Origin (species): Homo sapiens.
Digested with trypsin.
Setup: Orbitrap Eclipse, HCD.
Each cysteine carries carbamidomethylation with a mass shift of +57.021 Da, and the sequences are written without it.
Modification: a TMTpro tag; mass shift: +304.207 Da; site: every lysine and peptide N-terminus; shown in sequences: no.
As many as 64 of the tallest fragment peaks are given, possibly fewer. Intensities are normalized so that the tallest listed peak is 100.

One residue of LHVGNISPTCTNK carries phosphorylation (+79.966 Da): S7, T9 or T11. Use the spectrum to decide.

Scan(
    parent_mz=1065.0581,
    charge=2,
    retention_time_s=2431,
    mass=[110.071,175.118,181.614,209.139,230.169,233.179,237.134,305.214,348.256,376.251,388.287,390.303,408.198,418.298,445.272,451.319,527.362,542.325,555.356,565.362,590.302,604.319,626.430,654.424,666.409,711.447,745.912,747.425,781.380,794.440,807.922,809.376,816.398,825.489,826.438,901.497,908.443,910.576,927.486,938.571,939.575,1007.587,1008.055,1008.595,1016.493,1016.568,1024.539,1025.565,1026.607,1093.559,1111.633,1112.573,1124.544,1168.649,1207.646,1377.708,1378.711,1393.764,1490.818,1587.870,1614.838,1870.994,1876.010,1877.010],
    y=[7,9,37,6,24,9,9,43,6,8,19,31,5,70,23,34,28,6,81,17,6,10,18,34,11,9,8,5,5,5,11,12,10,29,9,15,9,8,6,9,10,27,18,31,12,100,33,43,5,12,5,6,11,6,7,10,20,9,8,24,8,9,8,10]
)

The modification is located at S7, i.e. LHVGNIS[Phospho]PTCTNK. On the basis of y5 at 927.486 and y6 at 1024.539, the site that fits is S7, not T9. S7, not T11, is consistent with y3 at 666.409, y4 at 826.438 and y6 at 1024.539.

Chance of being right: 0.99
Assignments:
immonium H	110.07
int(HV-CO)	209.14
int(HV)	237.13
tag ion	305.21
a1	390.30
int(HVGN)	408.20
b1	418.30
y1	451.32
a2	527.36
b2	555.36
y2	565.36
a3	626.43
b3	654.42
y3	666.41
b4	711.45
b5	825.49
y4	826.44
a6	910.58
y5	927.49
b6	938.57
b6 iso1	939.58
b7-H3PO4	1007.59
b7-H3PO4 iso1	1008.60
y6	1024.54
y7-H3PO4	1093.56
y10-H3PO4	1377.71